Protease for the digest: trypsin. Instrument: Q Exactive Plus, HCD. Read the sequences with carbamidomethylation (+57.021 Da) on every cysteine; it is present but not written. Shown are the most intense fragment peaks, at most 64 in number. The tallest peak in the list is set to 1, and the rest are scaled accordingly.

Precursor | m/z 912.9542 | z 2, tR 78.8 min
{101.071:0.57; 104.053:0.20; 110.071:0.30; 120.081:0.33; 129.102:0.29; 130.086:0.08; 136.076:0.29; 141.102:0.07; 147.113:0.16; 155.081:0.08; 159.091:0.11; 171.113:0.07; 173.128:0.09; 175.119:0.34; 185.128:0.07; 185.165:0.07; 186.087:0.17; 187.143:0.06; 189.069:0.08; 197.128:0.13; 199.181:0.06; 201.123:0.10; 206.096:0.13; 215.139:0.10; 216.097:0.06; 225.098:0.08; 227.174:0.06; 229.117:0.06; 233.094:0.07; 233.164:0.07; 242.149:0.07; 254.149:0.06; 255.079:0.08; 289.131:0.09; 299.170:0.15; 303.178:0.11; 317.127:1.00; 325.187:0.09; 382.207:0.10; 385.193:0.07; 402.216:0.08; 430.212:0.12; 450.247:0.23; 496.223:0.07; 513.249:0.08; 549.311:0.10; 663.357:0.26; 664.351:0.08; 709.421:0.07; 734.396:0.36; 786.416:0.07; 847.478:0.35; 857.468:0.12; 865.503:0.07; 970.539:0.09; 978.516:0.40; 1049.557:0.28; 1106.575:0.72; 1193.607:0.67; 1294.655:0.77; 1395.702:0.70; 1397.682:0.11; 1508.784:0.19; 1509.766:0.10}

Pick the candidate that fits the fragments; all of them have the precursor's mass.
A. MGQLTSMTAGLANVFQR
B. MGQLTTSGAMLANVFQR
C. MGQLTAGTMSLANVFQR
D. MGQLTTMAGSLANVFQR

B
Matched b and y fragment ions: 13 for A, 17 for B, 13 for C and 14 for D.

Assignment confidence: good, 90%
Matched peaks:
imm(Q): 101.071
imm(M): 104.053
imm(F): 120.081
y1: 175.119
internal-LA: 185.128
internal-GQ: 186.087
internal-LT-CO: 187.143
b2: 189.069
internal-LT-H2O: 197.128
internal-LT: 215.139
internal-SGA: 216.097
internal-QL: 242.149
a3: 289.131
internal-GQL: 299.170
y2: 303.178
b3: 317.127
a4: 402.216
b4: 430.212
y3: 450.247
b5-H2O: 513.249
y4: 549.311
y5: 663.357
y6: 734.396
y7: 847.478
y8: 978.516
y9: 1049.557
y10: 1106.575
y11: 1193.607
y12: 1294.655
y13: 1395.702
y14: 1508.784